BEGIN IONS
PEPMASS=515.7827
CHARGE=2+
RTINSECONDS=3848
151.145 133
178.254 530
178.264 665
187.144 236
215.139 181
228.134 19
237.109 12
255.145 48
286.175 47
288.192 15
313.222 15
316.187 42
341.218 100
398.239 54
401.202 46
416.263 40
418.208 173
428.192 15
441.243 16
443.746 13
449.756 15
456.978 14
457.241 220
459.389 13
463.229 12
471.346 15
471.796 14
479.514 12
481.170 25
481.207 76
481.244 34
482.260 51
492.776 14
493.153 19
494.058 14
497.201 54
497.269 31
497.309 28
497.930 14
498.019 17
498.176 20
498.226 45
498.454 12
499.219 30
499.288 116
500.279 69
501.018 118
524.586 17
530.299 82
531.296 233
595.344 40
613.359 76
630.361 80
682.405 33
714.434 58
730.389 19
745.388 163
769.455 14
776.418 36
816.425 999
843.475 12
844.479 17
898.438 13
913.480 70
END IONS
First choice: TLADVLYHV (very strong)
Theoretical neutral mass: 1029.5495 Da | Error: +1.3 ppm | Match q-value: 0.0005 | Taxon: Homo sapiens | Order not shown by the fragments: T1-L2
Annotation: 255.145 is y2 | 418.208 is y3 | 531.296 is y4 | 630.361 is y5 | 745.388 is y6 | 816.425 is y7 | 215.139 is b2 | 286.175 is b3 | 401.202 is b4 | 613.359 is b6 | 776.418 is b7 | 913.480 is b8 | 457.241 is b8 2+ | 482.260 is b5-H2O | 595.344 is b6-H2O | 187.144 is a2

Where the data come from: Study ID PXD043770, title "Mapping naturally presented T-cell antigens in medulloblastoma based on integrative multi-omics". This sample is of Homo sapiens origin. Enzyme field: none; sample not digested. Tandem mass spectra were obtained on Orbitrap Fusion Lumos by means of CID fragmentation.